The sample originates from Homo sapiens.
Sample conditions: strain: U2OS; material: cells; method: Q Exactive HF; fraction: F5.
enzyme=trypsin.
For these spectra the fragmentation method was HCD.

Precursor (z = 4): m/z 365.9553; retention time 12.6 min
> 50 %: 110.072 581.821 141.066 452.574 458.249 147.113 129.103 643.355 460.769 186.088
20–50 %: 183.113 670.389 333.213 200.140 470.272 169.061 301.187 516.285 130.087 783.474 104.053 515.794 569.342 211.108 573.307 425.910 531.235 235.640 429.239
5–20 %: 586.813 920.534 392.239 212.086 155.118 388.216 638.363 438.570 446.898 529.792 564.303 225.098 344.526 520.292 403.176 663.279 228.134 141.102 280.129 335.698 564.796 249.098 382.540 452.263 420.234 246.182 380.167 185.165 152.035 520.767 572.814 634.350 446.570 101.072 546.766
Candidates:
1) ANLNQHLTVHSVK (confidence 99%)
PTMs: none | Chemical formula: C63H105N21O19 | Bonds covered: 10 of 12 | From protein: Zinc finger protein 827 (ZNF827, Q17R98) | Organism: Homo sapiens
Peak identities:
imm(Q)	101.072
imm(H)	110.072
y1-H2O	129.103
y1-NH3	130.087
y1	147.113
b2-NH3	169.061
b2	186.088
NL-CO internal	200.140
HS internal	225.098
NL internal	228.134
y4++	235.640
y2	246.182
y3	333.213
y6++	335.698
NQH internal	380.167
y10+++	388.216
y7++	392.239
y11+++	425.910
y4-H2O	452.263
y8++	460.769
y4	470.272
y9-H2O++	515.794
y9-NH3++	516.285
b10++	564.796
y5	569.342
y10-H2O++	572.814
y10-NH3++	573.307
y10++	581.821
y11++	638.363
y6	670.389
y7	783.474
y8	920.534